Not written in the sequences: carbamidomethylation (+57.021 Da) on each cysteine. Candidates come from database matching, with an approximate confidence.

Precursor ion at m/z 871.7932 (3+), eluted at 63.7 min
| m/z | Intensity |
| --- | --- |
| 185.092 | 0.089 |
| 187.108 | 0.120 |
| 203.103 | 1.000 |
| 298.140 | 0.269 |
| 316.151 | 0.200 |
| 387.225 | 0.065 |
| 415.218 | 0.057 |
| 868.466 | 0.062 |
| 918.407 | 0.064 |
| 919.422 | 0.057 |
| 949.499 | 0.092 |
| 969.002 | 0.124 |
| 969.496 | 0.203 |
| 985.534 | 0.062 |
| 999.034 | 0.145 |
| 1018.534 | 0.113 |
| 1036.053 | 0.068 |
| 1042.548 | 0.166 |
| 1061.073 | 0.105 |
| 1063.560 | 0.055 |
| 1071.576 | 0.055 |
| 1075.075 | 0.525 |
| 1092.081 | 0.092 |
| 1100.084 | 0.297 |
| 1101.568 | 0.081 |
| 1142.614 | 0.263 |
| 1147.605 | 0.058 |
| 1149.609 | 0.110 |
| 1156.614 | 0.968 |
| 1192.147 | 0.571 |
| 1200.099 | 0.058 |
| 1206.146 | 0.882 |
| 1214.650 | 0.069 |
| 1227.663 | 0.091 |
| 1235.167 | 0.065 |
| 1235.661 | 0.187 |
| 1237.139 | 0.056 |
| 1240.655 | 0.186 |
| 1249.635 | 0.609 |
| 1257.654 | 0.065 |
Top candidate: VSEVGATNRPIQELNGRDVLYVSP (confidence 0.99)
Mods: none
Calculated mass: 2612.3558 Da
Intensity explained: 70%
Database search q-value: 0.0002
Taxon: Ectocarpus siliculosus
Residues the ladder does not order: N8-D18, S23-P24
Peak labels: 185.092 (y2-H2O) | 187.108 (b2) | 203.103 (y2) | 298.140 (b3-H2O) | 316.151 (b3) | 387.225 (a4) | 415.218 (b4) | 969.002 (b18++) | 969.496 (b18++ iso1) | 985.534 (y17++) | 1018.534 (b19++) | 1036.053 (y18++) | 1071.576 (y19++) | 1075.075 (b20++) | 1100.084 (y20++) | 1101.568 (y10-H2O) | 1147.605 (b21-H2O++) | 1149.609 (y21++) | 1156.614 (b21++) | 1206.146 (b22++) | 1214.650 (y11-H2O) | 1235.661 (b12-NH3) | 1240.655 (b23-H2O++) | 1257.654 (y23++)

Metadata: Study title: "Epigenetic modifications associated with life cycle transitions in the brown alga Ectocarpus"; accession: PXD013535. Source organism: Ectocarpus siliculosus. The sample: strain: Ec32; material: histones from isolated nuclei; extract: acid-extracted histones, SDS-PAGE gel band, protease digest. Digest: trypsin. The mass spectrometer used was Q Exactive HF-X, with HCD as the fragmentation method.